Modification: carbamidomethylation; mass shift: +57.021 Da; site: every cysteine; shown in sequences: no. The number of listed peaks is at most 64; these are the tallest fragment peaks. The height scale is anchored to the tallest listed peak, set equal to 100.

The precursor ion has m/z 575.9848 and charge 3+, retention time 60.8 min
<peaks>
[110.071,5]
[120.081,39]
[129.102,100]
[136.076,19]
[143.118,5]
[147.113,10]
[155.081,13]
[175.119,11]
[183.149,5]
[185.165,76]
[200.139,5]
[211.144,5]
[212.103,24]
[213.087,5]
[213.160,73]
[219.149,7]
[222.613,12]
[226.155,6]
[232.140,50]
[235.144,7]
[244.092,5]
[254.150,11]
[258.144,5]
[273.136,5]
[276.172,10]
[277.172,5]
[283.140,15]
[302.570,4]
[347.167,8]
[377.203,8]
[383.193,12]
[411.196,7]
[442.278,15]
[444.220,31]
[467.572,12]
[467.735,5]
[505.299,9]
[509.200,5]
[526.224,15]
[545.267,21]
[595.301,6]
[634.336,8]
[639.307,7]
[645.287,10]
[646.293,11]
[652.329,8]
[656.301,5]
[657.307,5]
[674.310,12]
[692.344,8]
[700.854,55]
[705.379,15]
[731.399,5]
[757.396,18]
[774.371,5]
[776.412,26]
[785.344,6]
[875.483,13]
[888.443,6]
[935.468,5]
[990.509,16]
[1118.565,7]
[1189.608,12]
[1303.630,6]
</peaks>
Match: IVLPNAQDVAAEKTEK (almost certain)
Molecular formula: C75H128N20O26 | Explained intensity: 54% | Bond coverage: 13 of 15
Annotated peaks:
<peaks>
[110.071,5] = n/a
[120.081,39] = n/a
[129.102,100] = y1-H2O+
[136.076,19] = n/a
[143.118,5] = n/a
[147.113,10] = y1+
[155.081,13] = n/a
[175.119,11] = n/a
[183.149,5] = n/a
[185.165,76] = a2+
[200.139,5] = n/a
[211.144,5] = n/a
[212.103,24] = n/a
[213.087,5] = n/a
[213.160,73] = b2+
[219.149,7] = n/a
[222.613,12] = n/a
[226.155,6] = n/a
[232.140,50] = n/a
[235.144,7] = n/a
[244.092,5] = n/a
[254.150,11] = n/a
[258.144,5] = y2-H2O+
[273.136,5] = n/a
[276.172,10] = n/a
[277.172,5] = n/a
[283.140,15] = int. PNA
[302.570,4] = n/a
[347.167,8] = n/a
[377.203,8] = y3+
[383.193,12] = n/a
[411.196,7] = int. PNAQ
[442.278,15] = n/a
[444.220,31] = n/a
[467.572,12] = y13+++
[467.735,5] = n/a
[505.299,9] = y4+
[509.200,5] = n/a
[526.224,15] = int. PNAQD
[545.267,21] = n/a
[595.301,6] = y11++
[634.336,8] = y5+
[639.307,7] = n/a
[645.287,10] = n/a
[646.293,11] = n/a
[652.329,8] = y12++
[656.301,5] = n/a
[657.307,5] = n/a
[674.310,12] = n/a
[692.344,8] = y13-NH3++
[700.854,55] = y13++
[705.379,15] = y6+
[731.399,5] = n/a
[757.396,18] = y14++
[774.371,5] = n/a
[776.412,26] = y7+
[785.344,6] = n/a
[875.483,13] = y8+
[888.443,6] = n/a
[935.468,5] = n/a
[990.509,16] = y9+
[1118.565,7] = y10+
[1189.608,12] = y11+
[1303.630,6] = n/a
</peaks>
Likely co-fragmented peptide: FKPGVEFDQETPDGR/3 at m/z 574.61, with y1+ 175.119, y2+ 232.140, b2+ 276.172, y3+ 347.167, y4+ 444.220, y5+ 545.267, y6+ 674.310

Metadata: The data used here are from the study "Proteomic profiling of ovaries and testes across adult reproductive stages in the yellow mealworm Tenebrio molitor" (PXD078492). Material from Tenebrio molitor was analysed. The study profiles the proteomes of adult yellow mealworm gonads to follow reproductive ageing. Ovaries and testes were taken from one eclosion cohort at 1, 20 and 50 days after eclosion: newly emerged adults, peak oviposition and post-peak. Sample conditions: material: ovary; time: 1 days post-eclosion. Proteins were subjected to digestion with trypsin. Run on Q Exactive HF, fragmented with HCD.